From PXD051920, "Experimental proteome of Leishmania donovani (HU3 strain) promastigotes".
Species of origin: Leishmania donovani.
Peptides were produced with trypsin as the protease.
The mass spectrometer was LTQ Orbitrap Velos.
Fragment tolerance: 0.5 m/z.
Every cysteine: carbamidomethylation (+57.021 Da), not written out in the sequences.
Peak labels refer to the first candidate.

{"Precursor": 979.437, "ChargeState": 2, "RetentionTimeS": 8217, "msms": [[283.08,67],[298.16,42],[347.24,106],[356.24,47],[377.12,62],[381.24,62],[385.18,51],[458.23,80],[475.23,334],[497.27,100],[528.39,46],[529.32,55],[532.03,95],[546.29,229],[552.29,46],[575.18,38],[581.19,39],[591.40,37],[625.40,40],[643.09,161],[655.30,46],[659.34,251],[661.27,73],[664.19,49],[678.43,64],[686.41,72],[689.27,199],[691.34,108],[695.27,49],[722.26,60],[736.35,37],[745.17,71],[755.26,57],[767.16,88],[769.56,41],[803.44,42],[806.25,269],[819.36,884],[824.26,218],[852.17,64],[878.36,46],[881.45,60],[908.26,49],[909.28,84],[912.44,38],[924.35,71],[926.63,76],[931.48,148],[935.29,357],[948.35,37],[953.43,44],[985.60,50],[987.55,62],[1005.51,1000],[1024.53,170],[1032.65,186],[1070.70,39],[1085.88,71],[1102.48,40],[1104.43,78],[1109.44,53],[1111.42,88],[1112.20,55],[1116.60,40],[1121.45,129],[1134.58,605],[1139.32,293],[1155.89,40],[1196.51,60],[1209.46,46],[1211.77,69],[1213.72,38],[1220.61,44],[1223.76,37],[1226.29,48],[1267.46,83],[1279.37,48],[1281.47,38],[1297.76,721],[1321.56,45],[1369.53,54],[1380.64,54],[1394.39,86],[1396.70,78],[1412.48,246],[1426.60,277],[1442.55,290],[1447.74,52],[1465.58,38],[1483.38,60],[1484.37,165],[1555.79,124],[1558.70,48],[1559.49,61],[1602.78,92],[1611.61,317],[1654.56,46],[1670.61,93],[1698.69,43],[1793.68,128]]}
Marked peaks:
347.24: y3
475.23: y4
546.29: y5
659.34: y6
819.36: y7
1005.51: y8
1134.58: y9
1297.76: y10
1426.60: y11
1555.79: y12
1670.61: y13
532.03: b5
661.27: b6
824.26: b7
953.43: b8
1139.32: b9
1412.48: b11
1483.38: b12
1611.61: b13
458.23: y4-17
529.32: y5-17
987.55: y8-18
1116.60: y9-18
385.18: b4-18
643.09: b6-18
806.25: b7-18
935.29: b8-18
1121.45: b9-18
1281.47: b10-18
1394.39: b11-18
1465.58: b12-18
1793.68: b15-18
1111.42: a9
Shortlist:
1. GETDEEYEWCIAQTVK (confidence 99%)
Formula: C84H124N20O32S; Monoisotopic mass: 1956.8411 Da; Share of listed intensity explained: 62%; Neutral mass: 1956.859 Da; Order not shown by the fragments: G1-T3, T14-K16